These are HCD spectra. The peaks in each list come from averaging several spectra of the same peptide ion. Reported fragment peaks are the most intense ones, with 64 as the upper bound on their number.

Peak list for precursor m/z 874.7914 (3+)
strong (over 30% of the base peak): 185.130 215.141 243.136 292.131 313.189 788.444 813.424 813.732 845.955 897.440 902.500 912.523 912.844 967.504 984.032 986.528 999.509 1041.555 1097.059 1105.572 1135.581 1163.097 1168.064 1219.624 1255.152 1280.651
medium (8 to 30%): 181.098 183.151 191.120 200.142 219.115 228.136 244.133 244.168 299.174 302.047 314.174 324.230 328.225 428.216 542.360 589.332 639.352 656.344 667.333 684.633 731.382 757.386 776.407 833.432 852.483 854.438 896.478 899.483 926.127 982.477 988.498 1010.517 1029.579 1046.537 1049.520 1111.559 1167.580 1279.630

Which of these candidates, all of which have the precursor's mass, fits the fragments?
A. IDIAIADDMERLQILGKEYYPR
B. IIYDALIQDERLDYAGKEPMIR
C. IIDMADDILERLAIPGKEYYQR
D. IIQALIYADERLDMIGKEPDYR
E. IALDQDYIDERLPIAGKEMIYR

E.

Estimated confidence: 99%
Explained peaks: b2 = 185.130, internal LPI = 324.230, internal ALDQ = 428.216, y10++ = 589.332, b6 = 656.344, y13++ = 788.444, y20+++ = 813.424, y14++ = 845.955, y7 = 896.478, y15++ = 902.500, y8 = 967.504, y16++ = 984.032, y17++ = 1041.555, y18-NH3++ = 1097.059, y18++ = 1105.572, y19++ = 1163.097, y20++ = 1219.624, y21++ = 1255.152